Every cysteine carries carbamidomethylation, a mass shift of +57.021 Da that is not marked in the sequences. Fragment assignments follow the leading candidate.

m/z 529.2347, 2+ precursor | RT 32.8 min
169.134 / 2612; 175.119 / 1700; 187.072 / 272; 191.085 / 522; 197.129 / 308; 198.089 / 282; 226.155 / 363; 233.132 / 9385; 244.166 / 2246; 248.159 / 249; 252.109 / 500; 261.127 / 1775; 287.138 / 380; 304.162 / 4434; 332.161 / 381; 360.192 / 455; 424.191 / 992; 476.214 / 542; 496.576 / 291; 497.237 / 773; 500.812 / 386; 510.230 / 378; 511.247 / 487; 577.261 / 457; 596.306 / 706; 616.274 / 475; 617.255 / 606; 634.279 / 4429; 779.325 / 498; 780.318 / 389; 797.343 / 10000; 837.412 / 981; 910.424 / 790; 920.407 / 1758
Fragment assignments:
mz,ion
175.119,y(1)
304.162,y(2)
476.214,y(4)
577.261,y(5)
634.279,y(6)
797.343,y(7)
910.424,y(8)
261.127,b(2)
424.191,b(3)
287.138,y(2)-NH3
616.274,y(6)-H2O
617.255,y(6)-NH3
779.325,y(7)-H2O
780.318,y(7)-NH3
197.129,b(2)-CH4SO
360.192,b(3)-CH4SO
233.132,a(2)
497.237,p-CH4SO++
Putative peptide: M[Oxidation]IYGTGDER (99%)
Mods: oxidation on M1; Elemental formula: C43H68N12O17S; Calculated mass: 1056.4546 Da; Intensity explained: 76%; Bond coverage: 7 of 8; From protein: Phosphoenolpyruvate synthase (ppsA, O67899); Position in protein: 269-277; Observed mass: 1056.455 Da; Residues whose order the peaks leave open: G6-D7

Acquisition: Sample organism: Aquifex aeolicus. Sample details: strain: VF5; material: cells; medium: SME mineral medium with thiosulfate under H2/CO2; time: late exponential phase; extract: total protein extract (5% SDS), S-Trap digestion. For digestion, trypsin was used. Instrument and fragmentation method: Q Exactive, HCD.